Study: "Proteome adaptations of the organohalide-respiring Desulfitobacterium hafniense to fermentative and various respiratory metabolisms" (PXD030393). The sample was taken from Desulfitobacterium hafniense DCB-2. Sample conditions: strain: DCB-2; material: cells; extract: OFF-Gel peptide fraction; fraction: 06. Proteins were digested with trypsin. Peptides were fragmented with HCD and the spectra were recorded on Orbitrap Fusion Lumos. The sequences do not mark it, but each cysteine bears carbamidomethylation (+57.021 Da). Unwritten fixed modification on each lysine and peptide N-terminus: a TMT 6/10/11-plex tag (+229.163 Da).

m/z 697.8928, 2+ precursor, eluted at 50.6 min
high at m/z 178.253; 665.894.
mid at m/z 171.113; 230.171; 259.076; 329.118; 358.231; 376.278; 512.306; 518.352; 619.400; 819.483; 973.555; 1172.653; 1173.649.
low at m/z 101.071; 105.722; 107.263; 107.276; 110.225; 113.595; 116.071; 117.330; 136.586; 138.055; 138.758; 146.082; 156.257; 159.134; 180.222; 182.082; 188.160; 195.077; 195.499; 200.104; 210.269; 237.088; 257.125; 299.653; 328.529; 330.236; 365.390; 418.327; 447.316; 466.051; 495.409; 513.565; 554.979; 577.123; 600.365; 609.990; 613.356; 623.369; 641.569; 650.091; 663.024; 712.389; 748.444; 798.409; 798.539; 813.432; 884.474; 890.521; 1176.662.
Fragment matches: {"y1": 376.28, "y2": 447.32, "y3": 518.35, "y4": 619.40, "y5": 748.44, "y6": 819.48, "y7": 890.52, "b1": 358.23, "y8-CH4SO": 973.56, "b3-CH4SO": 512.31, "b5-CH4SO": 712.39, "b6-CH4SO": 813.43, "b7-CH4SO": 884.47, "a1": 330.24, "precursor-CH4SO^2": 665.89, "immonium Q": 101.07, "tag ion": 230.17}
Top candidate: QM[Oxidation]AAETAAK [99%]
PTMs: oxidation on M2
Precursor error: +5.0 ppm
Share of listed intensity explained: 46%
Neutral mass: 1393.771 Da